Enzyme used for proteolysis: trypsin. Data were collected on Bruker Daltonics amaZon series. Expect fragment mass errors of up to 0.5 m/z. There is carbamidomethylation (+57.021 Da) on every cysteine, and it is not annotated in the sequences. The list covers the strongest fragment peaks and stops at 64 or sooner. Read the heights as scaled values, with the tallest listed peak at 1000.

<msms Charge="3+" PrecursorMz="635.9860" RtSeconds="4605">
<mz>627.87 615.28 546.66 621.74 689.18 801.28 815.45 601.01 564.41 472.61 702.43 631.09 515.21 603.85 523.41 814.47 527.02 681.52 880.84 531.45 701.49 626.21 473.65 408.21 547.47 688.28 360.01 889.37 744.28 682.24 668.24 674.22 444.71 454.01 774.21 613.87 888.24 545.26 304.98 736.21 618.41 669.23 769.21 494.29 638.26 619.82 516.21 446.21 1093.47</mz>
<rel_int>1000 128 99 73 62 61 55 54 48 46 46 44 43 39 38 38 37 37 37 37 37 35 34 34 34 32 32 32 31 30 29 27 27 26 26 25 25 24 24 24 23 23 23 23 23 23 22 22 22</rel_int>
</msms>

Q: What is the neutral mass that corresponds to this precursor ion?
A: 1904.936 Da, calculated as (m/z − 1.00728) × 3.

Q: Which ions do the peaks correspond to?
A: y5 = 531.45, y10^2 = 546.66, y13^2 +GVI = 681.52, b5 = 545.26, b7 +GV = 701.49

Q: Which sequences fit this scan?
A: RSDADGVIFGGYHPEASK (prob. 99%)

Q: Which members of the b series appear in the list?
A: b5 and b7.

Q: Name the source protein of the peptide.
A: Branched-chain amino acid ABC transporter periplasmic protein (dsmv_0753, S7UUK5), residues 222 to 239.